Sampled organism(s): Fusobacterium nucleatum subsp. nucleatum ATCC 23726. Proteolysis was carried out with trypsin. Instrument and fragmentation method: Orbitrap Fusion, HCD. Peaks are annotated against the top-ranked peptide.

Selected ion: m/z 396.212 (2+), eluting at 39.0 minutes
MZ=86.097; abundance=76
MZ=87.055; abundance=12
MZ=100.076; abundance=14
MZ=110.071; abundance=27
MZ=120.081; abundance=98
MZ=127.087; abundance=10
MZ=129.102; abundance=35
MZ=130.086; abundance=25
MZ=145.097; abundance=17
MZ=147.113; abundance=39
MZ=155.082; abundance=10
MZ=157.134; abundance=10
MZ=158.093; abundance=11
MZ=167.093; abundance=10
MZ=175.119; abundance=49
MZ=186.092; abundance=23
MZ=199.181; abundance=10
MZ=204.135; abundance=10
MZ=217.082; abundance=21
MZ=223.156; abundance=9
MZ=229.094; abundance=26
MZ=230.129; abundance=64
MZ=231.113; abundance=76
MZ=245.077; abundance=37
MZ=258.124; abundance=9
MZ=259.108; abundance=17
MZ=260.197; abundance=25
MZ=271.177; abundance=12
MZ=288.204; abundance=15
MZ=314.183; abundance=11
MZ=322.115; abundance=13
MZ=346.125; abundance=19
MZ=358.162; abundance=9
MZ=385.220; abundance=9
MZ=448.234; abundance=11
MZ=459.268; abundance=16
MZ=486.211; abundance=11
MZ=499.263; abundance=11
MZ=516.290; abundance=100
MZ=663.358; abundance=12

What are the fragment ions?
y1 +R 175.119 | y2 +I 288.204 | y4 +GN 459.268 | y5 +G 516.290 | y6 +F 663.358 | y1-17 158.093 | y2-17 271.177 | y3-17 385.220 | y5-17 499.263 | b2-18 258.124 | b2-17 259.108 | b5-18 486.211 | GGN internal 229.094 | imm. L/I 86.097 | imm. N 87.055 | imm. F 120.081

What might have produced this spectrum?
QFGGNIR (confidence 0.99)

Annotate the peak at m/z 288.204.
At m/z 288.204 the ion is y2, which denotes the last 2 residues (IR), charge 1+.

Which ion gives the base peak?
Assignment for m/z 516.290: y5, i.e. the last 5 residues (GGNIR), charge 1+.